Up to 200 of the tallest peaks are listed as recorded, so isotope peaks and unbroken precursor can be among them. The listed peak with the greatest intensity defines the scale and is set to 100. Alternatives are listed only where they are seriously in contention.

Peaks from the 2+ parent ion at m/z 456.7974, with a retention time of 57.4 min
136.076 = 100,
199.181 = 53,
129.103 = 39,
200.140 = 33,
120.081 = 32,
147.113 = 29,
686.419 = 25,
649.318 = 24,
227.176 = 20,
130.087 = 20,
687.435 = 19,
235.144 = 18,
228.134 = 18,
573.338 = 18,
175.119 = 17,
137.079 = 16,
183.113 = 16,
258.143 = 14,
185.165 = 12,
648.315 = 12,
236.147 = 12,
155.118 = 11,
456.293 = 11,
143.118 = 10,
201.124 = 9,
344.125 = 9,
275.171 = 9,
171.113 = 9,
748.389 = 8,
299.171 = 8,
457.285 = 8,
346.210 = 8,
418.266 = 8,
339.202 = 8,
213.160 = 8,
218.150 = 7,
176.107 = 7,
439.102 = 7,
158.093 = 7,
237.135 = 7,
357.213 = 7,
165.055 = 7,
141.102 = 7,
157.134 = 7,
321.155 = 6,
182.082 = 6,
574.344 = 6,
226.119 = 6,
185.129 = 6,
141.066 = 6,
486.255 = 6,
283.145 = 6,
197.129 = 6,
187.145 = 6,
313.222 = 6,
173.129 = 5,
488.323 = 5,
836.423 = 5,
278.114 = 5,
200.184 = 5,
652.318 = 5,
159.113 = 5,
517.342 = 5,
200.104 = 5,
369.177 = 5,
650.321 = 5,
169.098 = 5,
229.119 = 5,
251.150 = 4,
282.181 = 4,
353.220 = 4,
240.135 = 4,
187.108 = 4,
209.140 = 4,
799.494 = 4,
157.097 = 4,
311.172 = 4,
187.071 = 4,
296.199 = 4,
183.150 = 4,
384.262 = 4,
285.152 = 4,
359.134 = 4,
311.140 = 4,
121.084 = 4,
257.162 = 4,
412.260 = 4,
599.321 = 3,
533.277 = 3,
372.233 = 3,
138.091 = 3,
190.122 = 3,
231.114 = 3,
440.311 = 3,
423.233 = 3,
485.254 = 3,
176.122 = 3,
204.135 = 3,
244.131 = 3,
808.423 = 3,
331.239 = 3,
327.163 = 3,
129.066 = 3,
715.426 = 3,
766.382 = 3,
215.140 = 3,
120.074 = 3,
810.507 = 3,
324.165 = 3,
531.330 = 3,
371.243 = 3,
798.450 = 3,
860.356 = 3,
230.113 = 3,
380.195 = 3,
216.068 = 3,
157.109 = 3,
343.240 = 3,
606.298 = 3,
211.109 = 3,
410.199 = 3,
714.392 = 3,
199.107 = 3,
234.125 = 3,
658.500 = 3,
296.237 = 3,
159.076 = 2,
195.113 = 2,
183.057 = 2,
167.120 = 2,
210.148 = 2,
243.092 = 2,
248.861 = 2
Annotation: a2 (199.181) | y1-H2O (129.103) | y1 (147.113) | y7 (686.419) | b2 (227.176) | y1-NH3 (130.087) | internal LGG (228.134) | y6 (573.338) | y2-NH3 (258.143) | y2 (275.171) | internal GGLA (299.171) | y3 (346.210) | y6 isotope (574.344) | a2 isotope (200.184) | y8 (799.494) | y2-H2O (257.162)
Potential peptides:
  LLLGGLAQK [0.98]
PTMs: none
Elemental formula: C42H77N11O11
Mass error: -0.2 ppm
Share of listed intensity explained: 26%
Bonds covered: 6 of 8
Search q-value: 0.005

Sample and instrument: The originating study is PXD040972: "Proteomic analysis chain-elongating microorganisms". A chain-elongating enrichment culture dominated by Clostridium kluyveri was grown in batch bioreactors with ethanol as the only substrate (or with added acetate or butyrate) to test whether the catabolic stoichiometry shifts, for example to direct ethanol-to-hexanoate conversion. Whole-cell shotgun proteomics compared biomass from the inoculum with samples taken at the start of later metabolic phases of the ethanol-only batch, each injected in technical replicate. The sample: organism: Clostridium kluyveri-dominated enrichment culture; material: cell pellet; medium: mineral medium. Enzymatic digestion was performed using trypsin. Spectra were recorded on Q Exactive using HCD fragmentation.